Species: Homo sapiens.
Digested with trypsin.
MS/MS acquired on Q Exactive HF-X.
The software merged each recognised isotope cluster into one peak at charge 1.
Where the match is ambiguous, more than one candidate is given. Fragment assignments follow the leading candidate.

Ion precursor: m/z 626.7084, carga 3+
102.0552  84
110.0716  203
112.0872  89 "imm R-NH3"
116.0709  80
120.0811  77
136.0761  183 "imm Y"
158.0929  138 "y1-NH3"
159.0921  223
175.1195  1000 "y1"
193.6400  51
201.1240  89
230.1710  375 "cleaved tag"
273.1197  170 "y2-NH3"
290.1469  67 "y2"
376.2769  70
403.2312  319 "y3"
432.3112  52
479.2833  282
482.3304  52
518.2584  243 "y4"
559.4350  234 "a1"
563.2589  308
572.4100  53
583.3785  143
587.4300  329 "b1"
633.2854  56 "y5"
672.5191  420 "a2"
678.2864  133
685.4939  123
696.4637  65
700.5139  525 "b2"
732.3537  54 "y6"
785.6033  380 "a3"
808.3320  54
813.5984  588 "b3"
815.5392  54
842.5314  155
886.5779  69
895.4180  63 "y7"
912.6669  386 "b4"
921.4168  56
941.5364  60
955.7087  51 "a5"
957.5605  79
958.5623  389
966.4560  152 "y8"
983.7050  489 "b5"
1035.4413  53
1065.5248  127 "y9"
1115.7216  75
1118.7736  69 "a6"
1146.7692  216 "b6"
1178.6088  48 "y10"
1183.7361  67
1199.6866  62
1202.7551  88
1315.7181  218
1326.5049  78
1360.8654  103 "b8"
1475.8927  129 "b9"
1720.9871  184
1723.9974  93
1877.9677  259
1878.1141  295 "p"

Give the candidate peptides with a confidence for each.
- [TMT6plex]-K[TMT6plex]LIVAYVDDLDR (almost certain)

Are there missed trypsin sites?
Count: 1. Location: after K1.

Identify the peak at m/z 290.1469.
The peak at m/z 290.1469 comes from y2, that is, the last 2 residues (DR), charge 1+.

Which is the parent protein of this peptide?
Transcription elongation regulator 1 (TCERG1, O14776), residues 1069 to 1080.